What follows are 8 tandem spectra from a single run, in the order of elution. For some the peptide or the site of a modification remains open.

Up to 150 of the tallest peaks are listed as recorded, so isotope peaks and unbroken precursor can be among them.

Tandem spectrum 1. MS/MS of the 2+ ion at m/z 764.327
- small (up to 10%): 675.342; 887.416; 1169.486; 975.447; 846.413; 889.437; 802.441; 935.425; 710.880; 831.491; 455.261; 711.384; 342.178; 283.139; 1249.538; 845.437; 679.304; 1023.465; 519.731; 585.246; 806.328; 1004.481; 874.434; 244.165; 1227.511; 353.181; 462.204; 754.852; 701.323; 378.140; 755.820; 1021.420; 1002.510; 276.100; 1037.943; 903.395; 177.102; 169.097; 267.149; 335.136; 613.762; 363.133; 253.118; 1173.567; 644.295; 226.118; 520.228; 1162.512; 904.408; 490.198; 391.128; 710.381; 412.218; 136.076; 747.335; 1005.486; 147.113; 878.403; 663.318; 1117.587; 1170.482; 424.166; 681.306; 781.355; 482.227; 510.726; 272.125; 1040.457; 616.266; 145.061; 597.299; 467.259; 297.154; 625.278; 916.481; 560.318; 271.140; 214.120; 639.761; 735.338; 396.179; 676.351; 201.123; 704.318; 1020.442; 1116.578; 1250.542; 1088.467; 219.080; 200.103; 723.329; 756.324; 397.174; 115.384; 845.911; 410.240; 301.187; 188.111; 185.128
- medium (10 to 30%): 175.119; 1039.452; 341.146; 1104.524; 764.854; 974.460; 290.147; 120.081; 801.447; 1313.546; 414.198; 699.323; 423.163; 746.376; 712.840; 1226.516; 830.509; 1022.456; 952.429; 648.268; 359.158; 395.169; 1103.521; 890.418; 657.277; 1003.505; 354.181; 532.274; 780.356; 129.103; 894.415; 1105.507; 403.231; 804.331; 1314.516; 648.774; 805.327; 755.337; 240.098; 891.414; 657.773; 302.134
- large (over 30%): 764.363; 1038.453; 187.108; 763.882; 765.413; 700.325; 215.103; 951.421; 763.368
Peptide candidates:
* DVSGMSGNTM(ox)EIDR, probability 99%
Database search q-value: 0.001
Observed mass: 1526.639 Da
Identified fragments:
1038.453,y_9
187.108,a_2
215.103,b_2
951.421,y_8
175.119,y_1
1039.452,y_9 13C
341.146,b_4-18
974.460,y_9-64
290.147,y_2
1313.546,y_12
1226.516,y_11
952.429,y_8 13C
648.268,y_12-18(2+)
359.158,b_4
657.277,y_12(2+)
532.274,y_4
780.356,y_6
403.231,y_3
648.774,y_12-18(2+) 13C
657.773,y_12(2+) 13C
302.134,b_3
1169.486,y_10
679.304,y_5
519.731,y_9(2+)
585.246,y_10(2+)
1227.511,y_11 13C
462.204,a_5
755.820,p-17(2+)
1021.420,y_9-17
276.100,int(SGM)
613.762,y_11(2+)
363.133,int(NTM(ox))
520.228,y_9(2+) 13C
1162.512,y_11-64
490.198,b_5
1170.482,y_10 13C
781.355,y_6 13C
510.726,y_9-18(2+)
1040.457,y_9 13C2
145.061,int(SG)
625.278,y_12-64(2+)
1020.442,y_9-18
219.080,int(MS)
756.324,p-17(2+) 13C
188.111,a_2 13C

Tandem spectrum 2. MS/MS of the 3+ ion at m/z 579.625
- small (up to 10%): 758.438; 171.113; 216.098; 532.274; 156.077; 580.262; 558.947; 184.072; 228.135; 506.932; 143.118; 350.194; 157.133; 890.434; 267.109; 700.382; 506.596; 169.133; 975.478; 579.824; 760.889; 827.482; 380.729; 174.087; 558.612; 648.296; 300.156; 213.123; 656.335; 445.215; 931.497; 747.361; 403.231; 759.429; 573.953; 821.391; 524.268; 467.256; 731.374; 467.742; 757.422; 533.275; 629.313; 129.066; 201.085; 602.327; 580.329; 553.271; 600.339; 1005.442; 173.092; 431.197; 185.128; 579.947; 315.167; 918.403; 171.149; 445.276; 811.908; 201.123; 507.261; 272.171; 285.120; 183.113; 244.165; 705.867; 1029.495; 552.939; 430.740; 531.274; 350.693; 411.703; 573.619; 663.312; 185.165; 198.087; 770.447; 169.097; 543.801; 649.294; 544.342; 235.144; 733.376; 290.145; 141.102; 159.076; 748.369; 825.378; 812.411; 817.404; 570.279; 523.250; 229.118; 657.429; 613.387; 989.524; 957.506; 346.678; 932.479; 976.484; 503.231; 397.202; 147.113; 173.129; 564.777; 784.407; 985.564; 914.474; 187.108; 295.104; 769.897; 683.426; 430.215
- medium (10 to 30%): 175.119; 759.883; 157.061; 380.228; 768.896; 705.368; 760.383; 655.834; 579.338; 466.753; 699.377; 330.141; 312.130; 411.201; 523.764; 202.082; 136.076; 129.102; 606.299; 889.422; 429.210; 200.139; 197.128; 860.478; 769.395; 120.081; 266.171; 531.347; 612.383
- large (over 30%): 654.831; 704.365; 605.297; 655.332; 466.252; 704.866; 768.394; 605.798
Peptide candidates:
* (cam)-GSQVVYDGDLDSLRR, probability 80%
Observed mass: 1735.853 Da
Identified fragments:
654.831,y_11(2+)
704.365,y_12(2+)
605.297,y_10(2+)
655.332,y_11(2+) 13C
466.252,y_8(2+)
704.866,y_12(2+) 13C
768.394,y_13(2+)
605.798,y_10(2+) 13C
175.119,y_1
759.883,y_13-17(2+)
380.228,y_6(2+)
768.896,y_13(2+) 13C
705.368,y_12(2+) 13C2
760.383,y_13-17(2+) 13C
655.834,y_11(2+) 13C2
466.753,y_8(2+) 13C
330.141,b_3
312.130,b_3-18
411.201,b_4-18
523.764,y_9(2+)
202.082,b_2
136.076,Y immonium
606.299,y_10(2+) 13C2
429.210,b_4
200.139,int(QV-28)
769.395,y_13(2+) 13C2
266.171,y_4(2+)
216.098,int(SQ)
184.072,b_2-18
228.135,int(QV)
760.889,y_13-17(2+) 13C2
380.729,y_6(2+) 13C
174.087,a_2
656.335,y_11(2+) 13C3
931.497,y_8
573.953,p-17(3+)
524.268,y_9(2+) 13C
467.256,y_8(2+) 13C2
315.167,int(SQV)
811.908,y_14(2+)
201.123,int(SL)
183.113,int(SL-18)
705.867,y_12(2+) 13C3
1029.495,y_9-17
573.619,p-18(3+)
198.087,int(SQ-18)
812.411,y_14(2+) 13C
229.118,int(DL)
173.129,int(SL-28)
914.474,y_8-17
769.897,y_13(2+) 13C3
430.215,b_4 13C

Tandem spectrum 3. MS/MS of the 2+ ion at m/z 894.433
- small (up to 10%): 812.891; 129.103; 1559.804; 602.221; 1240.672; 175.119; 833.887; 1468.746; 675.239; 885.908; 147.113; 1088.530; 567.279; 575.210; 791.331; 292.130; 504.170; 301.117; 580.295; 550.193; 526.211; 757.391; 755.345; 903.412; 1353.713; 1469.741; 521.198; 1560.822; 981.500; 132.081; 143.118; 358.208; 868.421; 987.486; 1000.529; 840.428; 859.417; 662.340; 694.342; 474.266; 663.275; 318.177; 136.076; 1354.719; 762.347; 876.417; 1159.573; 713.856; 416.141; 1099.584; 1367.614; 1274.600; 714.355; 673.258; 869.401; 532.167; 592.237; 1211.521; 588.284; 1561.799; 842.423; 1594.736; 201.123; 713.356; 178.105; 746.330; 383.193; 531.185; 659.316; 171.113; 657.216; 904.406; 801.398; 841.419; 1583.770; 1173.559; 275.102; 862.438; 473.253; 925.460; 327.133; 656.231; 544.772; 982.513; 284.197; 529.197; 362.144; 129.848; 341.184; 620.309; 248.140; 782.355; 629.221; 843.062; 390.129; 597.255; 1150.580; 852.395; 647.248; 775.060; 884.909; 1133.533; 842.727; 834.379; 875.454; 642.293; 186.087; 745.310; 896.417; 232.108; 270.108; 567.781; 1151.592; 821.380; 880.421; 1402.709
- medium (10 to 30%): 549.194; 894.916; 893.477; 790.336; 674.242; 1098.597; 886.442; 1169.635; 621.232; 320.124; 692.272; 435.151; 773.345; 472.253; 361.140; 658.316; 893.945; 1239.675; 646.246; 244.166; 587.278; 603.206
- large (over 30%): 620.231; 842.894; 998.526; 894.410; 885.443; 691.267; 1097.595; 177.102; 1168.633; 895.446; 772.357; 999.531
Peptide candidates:
* (cam)-FDDNAAVIINADNNPK, probability 45%
* FD(cam)DNAAVIINADNNPK, probability 20%
Observed mass: 1786.851 Da
Identified fragments (top candidate):
620.231,b_5
998.526,y_9
885.443,y_8
691.267,b_6
1097.595,y_10
177.102,a_1
1168.633,y_11
772.357,y_7
999.531,y_9 13C
549.194,b_4
790.336,b_7
674.242,b_6-17
1098.597,y_10 13C
886.442,y_8 13C
1169.635,y_11 13C
621.232,b_5 13C
320.124,b_2
692.272,b_6 13C
435.151,b_3
472.253,y_4
658.316,y_6
1239.675,y_12
244.166,y_2
587.278,y_5
603.206,b_5-17
129.103,y_1-18
602.221,b_5-18
1240.672,y_12 13C
1468.746,y_14
675.239,b_6-17 13C
147.113,y_1
292.130,a_2
550.193,b_4 13C
903.412,b_8
1353.713,y_13
1469.741,y_14 13C
521.198,a_4
981.500,y_9-17
143.118,int(AV-28)
358.208,y_3
868.421,y_8-17
1000.529,y_9 13C2
663.275,a_6
1354.719,y_13 13C
416.141,int(DDNA)
673.258,b_6-18
532.167,b_4-17
592.237,a_5
588.284,y_5 13C
178.105,a_1 13C
531.185,b_4-18
659.316,y_6 13C
171.113,int(AV)
1583.770,y_15
473.253,y_4 13C
284.197,int(AVI)
341.184,y_3-17
186.087,int(NA)

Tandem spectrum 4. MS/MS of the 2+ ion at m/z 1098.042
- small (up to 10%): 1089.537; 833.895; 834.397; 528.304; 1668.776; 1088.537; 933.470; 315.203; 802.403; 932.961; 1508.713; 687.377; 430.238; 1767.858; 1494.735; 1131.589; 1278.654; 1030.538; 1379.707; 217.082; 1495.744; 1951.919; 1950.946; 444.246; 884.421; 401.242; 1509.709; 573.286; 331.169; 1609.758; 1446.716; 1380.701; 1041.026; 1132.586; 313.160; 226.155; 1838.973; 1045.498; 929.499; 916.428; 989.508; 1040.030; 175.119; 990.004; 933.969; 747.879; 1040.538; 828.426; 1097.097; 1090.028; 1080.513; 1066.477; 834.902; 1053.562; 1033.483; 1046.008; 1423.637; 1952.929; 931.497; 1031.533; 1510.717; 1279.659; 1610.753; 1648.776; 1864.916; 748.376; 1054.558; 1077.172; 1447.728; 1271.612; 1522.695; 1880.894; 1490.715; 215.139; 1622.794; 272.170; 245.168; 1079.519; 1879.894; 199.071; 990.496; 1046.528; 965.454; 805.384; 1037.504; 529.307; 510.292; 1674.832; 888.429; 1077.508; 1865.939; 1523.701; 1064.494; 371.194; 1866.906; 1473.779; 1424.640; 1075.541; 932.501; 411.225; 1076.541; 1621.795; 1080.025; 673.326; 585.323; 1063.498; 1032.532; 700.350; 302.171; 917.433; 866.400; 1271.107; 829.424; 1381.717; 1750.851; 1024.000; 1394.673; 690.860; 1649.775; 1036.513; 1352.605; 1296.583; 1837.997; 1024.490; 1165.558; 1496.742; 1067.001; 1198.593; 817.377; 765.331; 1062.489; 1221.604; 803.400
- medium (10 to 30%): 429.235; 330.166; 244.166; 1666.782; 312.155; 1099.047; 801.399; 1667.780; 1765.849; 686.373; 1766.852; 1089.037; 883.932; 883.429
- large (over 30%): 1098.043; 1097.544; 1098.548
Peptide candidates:
* DTLVVGDDTFTTKN(deam)LEEAPK via the M+1 peak, probability 90%
Observed mass: 2194.069 Da (M+1 peak)
Identified fragments:
1098.043,p(2+) 13C
1097.544,p(2+)
1098.548,p(2+) 13C2
429.235,b_4
330.166,b_3
244.166,y_2
1666.782,y_15
312.155,b_3-18
1099.047,p(2+) 13C3
801.399,y_7
1667.780,y_15 13C
1765.849,y_16
686.373,y_6
1766.852,y_16 13C
1089.037,p-17(2+)
883.932,y_16(2+) 13C
883.429,y_16(2+)
1089.537,p-17(2+) 13C
833.895,y_15(2+)
834.397,y_15(2+) 13C
528.304,b_5
1668.776,y_15 13C2
1088.537,p-18(2+)
933.470,y_17(2+) 13C
315.203,y_3
802.403,y_7 13C
932.961,y_17(2+)
1508.713,b_14
687.377,y_6 13C
430.238,b_4 13C
1767.858,y_16 13C2
1494.735,y_13
1131.589,y_10
1278.654,y_11
1030.538,y_9
1379.707,y_12
217.082,b_2
1495.744,y_13 13C
444.246,y_4
401.242,a_4
1509.709,b_14 13C
573.286,y_5
331.169,b_3 13C
1609.758,y_14
1380.701,y_12 13C
1132.586,y_10 13C
313.160,b_3-18 13C
226.155,y_2-18
929.499,y_8
916.428,b_9
989.508,y_18(2+)
1040.030,y_19(2+)
990.004,y_18(2+) 13C
933.969,y_17(2+) 13C2
1040.538,y_19(2+) 13C
834.902,y_15(2+) 13C2
1031.533,y_9 13C
1510.717,b_14 13C2
1279.659,y_11 13C
1610.753,y_14 13C
1648.776,y_15-18
1864.916,y_17
1880.894,b_17 13C
1490.715,b_14-18
215.139,int(TL)
1622.794,b_15 13C
245.168,y_2 13C
1879.894,b_17
199.071,b_2-18
805.384,y_14(2+)
529.307,b_5 13C
510.292,b_5-18
888.429,a_9
1064.494,b_10 13C
371.194,int(VVGD)
411.225,b_4-18
1621.795,b_15
585.323,b_6
1063.498,b_10
1032.532,y_9 13C2
700.350,b_7
302.171,a_3
917.433,b_9 13C
1750.851,b_16
1649.775,y_15-18 13C
1496.742,y_13 13C2
803.400,y_7 13C2

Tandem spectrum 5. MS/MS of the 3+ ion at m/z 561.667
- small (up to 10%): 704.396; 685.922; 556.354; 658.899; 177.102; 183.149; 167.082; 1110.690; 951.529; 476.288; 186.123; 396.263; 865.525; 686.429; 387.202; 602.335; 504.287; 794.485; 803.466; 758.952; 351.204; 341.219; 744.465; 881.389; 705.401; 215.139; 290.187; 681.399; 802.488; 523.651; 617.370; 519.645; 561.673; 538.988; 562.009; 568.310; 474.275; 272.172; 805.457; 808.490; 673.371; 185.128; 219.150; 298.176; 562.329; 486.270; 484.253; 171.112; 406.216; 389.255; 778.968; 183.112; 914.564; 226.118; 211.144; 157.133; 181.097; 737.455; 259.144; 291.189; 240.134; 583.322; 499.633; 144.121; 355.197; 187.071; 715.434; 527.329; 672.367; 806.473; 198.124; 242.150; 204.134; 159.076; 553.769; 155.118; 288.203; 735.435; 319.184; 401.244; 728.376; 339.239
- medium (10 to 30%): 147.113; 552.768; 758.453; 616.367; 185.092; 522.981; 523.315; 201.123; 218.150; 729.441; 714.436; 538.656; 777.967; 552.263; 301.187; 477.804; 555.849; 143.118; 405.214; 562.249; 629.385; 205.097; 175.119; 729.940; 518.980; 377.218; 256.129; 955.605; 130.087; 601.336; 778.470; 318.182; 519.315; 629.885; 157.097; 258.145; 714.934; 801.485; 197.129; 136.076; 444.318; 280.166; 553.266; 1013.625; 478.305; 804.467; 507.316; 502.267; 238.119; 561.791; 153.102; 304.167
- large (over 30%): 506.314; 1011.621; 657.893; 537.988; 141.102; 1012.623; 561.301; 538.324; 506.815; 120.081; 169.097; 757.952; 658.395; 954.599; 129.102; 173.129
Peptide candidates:
* APSLGFVPLK(cam)GDILAK, probability 70%
Observed mass: 1681.979 Da
Identified fragments:
506.314,y_9(2+)
1011.621,y_9
657.893,y_12(2+)
537.988,y_15(3+)
141.102,a_2
1012.623,y_9 13C
538.324,y_15(3+) 13C
506.815,y_9(2+) 13C
120.081,F immonium
169.097,b_2
757.952,y_14(2+)
658.395,y_12(2+) 13C
129.102,y_1-18
147.113,y_1
758.453,y_14(2+) 13C
616.367,y_6
185.092,int(PS)
201.123,y_2-17
218.150,y_2
714.436,y_13(2+)
538.656,y_15(3+) 13C2
555.849,y_10(2+)
143.118,int(LG-28)
405.214,int(SLGF)
629.385,y_11(2+)
205.097,int(GF)
256.129,b_3
130.087,y_1-17
601.336,int(PSLGFV)
318.182,int(LGF)
629.885,y_11(2+) 13C
157.097,int(PS-28)
258.145,int(SLG)
714.934,y_13(2+) 13C
801.485,y_7
197.129,int(VP)
444.318,y_4
280.166,int(PSL-18)
1013.625,y_9 13C2
507.316,y_9(2+) 13C2
502.267,int(PSLGF)
238.119,b_3-18
304.167,int(GFV)
556.354,y_10(2+) 13C
658.899,y_12(2+) 13C2
177.102,int(GF-28)
183.149,int(PL-28)
167.082,int(PS-18)
1110.690,y_10
396.263,int(PLK(cam))
602.335,int(PSLGFV) 13C
758.952,y_14(2+) 13C2
351.204,b_4-18
802.488,y_7 13C
617.370,y_6 13C
538.988,y_15(3+) 13C3
568.310,int(PLK(cam)GD)
185.128,int(LA)
298.176,int(PSL)
171.112,int(LG)
406.216,int(SLGF) 13C
914.564,y_8
211.144,int(PL)
157.133,int(LA-28)
240.134,int(SLG-18)
144.121,int(LG-28) 13C
355.197,int(PSLG)
715.434,y_13(2+) 13C2
672.367,b_7
806.473,y_15(2+)
319.184,int(LGF) 13C
401.244,y_7(2+)

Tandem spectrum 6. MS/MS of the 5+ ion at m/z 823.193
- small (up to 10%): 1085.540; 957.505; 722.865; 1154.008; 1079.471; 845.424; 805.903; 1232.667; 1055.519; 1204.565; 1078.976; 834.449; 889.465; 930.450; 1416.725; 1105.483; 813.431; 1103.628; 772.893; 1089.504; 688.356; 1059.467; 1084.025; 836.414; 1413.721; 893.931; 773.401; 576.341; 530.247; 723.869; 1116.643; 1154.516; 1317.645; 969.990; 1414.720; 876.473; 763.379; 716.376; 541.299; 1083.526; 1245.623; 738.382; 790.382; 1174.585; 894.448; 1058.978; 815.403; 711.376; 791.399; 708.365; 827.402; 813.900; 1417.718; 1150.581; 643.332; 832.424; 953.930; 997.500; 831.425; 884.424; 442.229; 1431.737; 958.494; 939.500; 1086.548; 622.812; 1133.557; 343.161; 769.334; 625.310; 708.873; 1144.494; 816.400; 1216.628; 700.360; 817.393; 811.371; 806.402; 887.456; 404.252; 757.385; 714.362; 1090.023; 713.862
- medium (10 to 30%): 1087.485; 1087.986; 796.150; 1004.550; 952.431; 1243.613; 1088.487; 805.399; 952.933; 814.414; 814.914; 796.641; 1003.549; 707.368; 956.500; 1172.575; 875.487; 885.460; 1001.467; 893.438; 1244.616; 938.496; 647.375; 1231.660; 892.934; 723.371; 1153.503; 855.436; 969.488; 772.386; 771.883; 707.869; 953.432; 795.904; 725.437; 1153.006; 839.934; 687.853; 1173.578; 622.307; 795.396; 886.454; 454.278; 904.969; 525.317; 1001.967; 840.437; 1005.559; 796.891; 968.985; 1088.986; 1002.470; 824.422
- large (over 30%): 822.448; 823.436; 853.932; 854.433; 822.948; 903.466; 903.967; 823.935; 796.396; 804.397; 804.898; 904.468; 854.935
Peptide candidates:
* FNKPGATLVDHYTYVVMGDGC(cam)NQEGIASEAC(cam)SLAGHLK via the M+2 peak, probability 99%
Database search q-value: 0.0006
Observed mass: 4110.929 Da (M+2 peak)
Identified fragments:
853.932,b_15(2+)
854.433,b_15(2+) 13C
903.466,b_16(2+)
903.967,b_16(2+) 13C
804.397,b_14(2+)
804.898,b_14(2+) 13C
904.468,b_16(2+) 13C2
854.935,b_15(2+) 13C2
1087.485,y_21(2+)
1087.986,y_21(2+) 13C
1243.613,y_12
1088.487,y_21(2+) 13C2
805.399,b_14(2+) 13C2
707.368,y_14(2+)
956.500,y_9
1172.575,y_11
885.460,y_8
1001.467,y_19(2+)
893.438,y_17(2+) 13C
1244.616,y_12 13C
938.496,y_9-18
892.934,y_17(2+)
723.371,b_13(2+) 13C
1153.503,y_22(2+) 13C
855.436,b_15(2+) 13C3
969.488,b_17(2+) 13C
772.386,y_15(2+) 13C
771.883,y_15(2+)
707.869,y_14(2+) 13C
795.904,b_14-18(2+) 13C
725.437,y_7
1153.006,y_22(2+)
1173.578,y_11 13C
622.307,y_12(2+)
795.396,b_14-18(2+)
454.278,y_4
904.969,b_16(2+) 13C3
525.317,y_5
1001.967,y_19(2+) 13C
968.985,b_17(2+)
1088.986,y_21(2+) 13C3
1002.470,y_19(2+) 13C2
1085.540,y_10
957.505,y_9 13C
722.865,b_13(2+)
1154.008,y_22(2+) 13C2
1079.471,y_21-17(2+) 13C
845.424,b_15-17(2+)
805.903,b_14(2+) 13C3
1078.976,y_21-17(2+)
772.893,y_15(2+) 13C2
1084.025,b_20(2+) 13C
1413.721,y_14
773.401,y_15(2+) 13C3
723.869,b_13(2+) 13C2
1154.516,y_22(2+) 13C3
969.990,b_17(2+) 13C2
1414.720,y_14 13C
716.376,b_7
1083.526,b_20(2+)
1245.623,y_12 13C2
1174.585,y_11 13C2
1058.978,y_20(2+)
708.365,y_14(2+) 13C2
827.402,y_16-17(2+)
997.500,b_18(2+)
884.424,y_17-17(2+)
939.500,y_9-18 13C
1086.548,y_10 13C
622.812,y_12(2+) 13C
708.873,y_14(2+) 13C3
1144.494,y_22-17(2+)
714.362,b_13-18(2+) 13C
713.862,b_13-18(2+)

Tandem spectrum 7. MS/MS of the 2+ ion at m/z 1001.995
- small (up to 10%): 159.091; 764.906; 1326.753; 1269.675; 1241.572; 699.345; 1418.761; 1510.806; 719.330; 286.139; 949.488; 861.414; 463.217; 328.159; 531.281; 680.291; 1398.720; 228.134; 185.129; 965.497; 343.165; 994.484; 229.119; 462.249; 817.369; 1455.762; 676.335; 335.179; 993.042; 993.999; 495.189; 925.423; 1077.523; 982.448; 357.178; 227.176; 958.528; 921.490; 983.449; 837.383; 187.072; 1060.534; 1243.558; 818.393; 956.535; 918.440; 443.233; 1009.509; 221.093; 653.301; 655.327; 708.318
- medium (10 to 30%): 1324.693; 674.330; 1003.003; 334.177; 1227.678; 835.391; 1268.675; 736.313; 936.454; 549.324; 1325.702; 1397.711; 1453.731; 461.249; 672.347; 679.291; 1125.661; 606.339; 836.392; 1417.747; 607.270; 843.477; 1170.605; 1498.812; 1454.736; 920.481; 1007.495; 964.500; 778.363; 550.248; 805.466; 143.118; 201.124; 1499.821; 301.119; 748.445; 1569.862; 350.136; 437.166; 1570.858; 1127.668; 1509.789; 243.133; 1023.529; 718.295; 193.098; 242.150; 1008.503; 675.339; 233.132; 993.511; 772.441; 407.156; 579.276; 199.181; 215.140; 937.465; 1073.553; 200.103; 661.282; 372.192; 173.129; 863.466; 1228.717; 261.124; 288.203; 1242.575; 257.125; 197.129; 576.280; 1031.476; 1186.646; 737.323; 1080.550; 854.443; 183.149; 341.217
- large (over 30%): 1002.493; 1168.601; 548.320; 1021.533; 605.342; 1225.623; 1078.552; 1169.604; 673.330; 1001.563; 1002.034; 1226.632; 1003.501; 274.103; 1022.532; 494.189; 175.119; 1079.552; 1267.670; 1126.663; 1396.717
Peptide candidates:
* SGEYLEVFGTD(cam)TVPYLR, probability 35%
* (cam)-SGEYLEVFGTDTVPYLR, probability 10%
* SGEYLE(cam)VFGTDTVPYLR, probability 5%
Observed mass: 2001.975 Da
Identified fragments (top candidate):
548.320,y_4
1021.533,y_8
1225.623,y_10
1078.552,y_9
1226.632,y_10 13C
274.103,b_3
1022.532,y_8 13C
175.119,y_1
1079.552,y_9 13C
1324.693,y_11
549.324,y_4 13C
1325.702,y_11 13C
1453.731,y_12
679.291,b_6
1454.736,y_12 13C
920.481,y_7
778.363,b_7
550.248,b_5
748.445,y_6
350.136,int(GEY)
437.166,b_4
1023.529,y_8 13C2
661.282,b_6-18
288.203,y_2
1080.550,y_9 13C2
463.217,int(GEYL)
680.291,b_6 13C
925.423,b_8
982.448,b_9
921.490,y_7 13C
983.449,b_9 13C
1060.534,y_9-18

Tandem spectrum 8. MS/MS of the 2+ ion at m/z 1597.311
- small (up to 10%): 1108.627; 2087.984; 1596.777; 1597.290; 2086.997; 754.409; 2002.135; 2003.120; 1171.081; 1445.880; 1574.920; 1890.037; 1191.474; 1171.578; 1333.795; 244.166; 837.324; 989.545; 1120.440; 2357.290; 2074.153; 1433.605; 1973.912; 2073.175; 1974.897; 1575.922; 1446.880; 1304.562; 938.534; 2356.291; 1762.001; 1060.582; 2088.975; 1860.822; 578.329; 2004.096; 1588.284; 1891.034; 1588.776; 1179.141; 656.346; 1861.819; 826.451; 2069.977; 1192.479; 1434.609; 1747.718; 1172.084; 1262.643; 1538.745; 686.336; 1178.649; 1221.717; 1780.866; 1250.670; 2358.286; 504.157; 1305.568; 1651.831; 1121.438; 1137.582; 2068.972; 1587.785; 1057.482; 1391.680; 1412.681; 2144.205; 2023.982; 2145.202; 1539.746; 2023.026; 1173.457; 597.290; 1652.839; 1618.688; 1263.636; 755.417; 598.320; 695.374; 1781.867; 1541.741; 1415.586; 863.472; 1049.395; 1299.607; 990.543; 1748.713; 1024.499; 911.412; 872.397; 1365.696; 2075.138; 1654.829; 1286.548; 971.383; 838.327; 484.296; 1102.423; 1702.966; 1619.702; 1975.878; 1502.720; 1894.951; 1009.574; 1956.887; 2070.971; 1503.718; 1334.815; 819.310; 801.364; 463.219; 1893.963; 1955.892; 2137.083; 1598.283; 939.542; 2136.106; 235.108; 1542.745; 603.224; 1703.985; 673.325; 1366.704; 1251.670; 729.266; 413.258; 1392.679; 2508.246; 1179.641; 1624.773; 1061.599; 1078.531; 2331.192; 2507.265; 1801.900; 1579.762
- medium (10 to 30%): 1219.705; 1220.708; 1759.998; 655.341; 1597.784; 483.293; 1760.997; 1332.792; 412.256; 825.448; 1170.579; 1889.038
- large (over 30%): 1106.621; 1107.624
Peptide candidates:
* AYVEGSDDPDAALEGQELLLPALAVGDAPAPK via the M+1 peak, probability 99%
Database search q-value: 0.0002
Observed mass: 3192.607 Da (M+1 peak)
Identified fragments:
1106.621,y_12
1107.624,y_12 13C
1219.705,y_13
1220.708,y_13 13C
1759.998,y_18
655.341,y_7
483.293,y_5
1760.997,y_18 13C
1332.792,y_14
412.256,y_4
825.448,y_9
1889.038,y_19
1108.627,y_12 13C2
2087.984,b_20 13C
2086.997,b_20
754.409,y_8
2002.135,y_20
1445.880,y_15
1574.920,y_16
1890.037,y_19 13C
1191.474,b_12
1333.795,y_14 13C
244.166,y_2
837.324,b_8
1120.440,b_11
2357.290,y_24 13C
1433.605,b_14
1973.912,b_19
2073.175,y_21
1575.922,y_16 13C
1446.880,y_15 13C
1304.562,b_13
938.534,y_10
2356.291,y_24
1762.001,y_18 13C2
2088.975,b_20 13C2
1860.822,b_18
1588.284,p-18(2+) 13C
1891.034,y_19 13C2
1588.776,p-18(2+) 13C2
1179.141,y_24(2+) 13C
656.346,y_7 13C
1861.819,b_18 13C
826.451,y_9 13C
2069.977,b_20-18 13C
1192.479,b_12 13C
1434.609,b_14 13C
1747.718,b_17
1178.649,y_24(2+)
1221.717,y_13 13C2
2358.286,y_24 13C2
1305.568,b_13 13C
1121.438,b_11 13C
2068.972,b_20-18
1587.785,p-18(2+)
2144.205,y_22
2145.202,y_22 13C
1173.457,b_12-18
597.290,int(PDAALE)
1618.688,b_16
755.417,y_8 13C
598.320,y_6
1415.586,b_14-18
1049.395,b_10
1748.713,b_17 13C
1365.696,y_28(2+)
1286.548,b_13-18
838.327,b_8 13C
484.296,y_5 13C
1102.423,b_11-18
1702.966,y_17
1619.702,b_16 13C
1009.574,y_11
1956.887,b_19-18 13C
2070.971,b_20-18 13C2
819.310,b_8-18
463.219,b_4
1955.892,b_19-18
939.542,y_10 13C
235.108,b_2
413.258,y_4 13C
1179.641,y_24(2+) 13C2

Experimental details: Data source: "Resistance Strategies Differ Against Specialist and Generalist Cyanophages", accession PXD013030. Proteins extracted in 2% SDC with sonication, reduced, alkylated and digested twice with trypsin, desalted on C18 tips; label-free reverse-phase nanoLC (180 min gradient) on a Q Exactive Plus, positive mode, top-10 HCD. The sample: organism: Synechococcus; treatment: cyanophage infection. Proteolytic enzyme: trypsin. These are HCD spectra.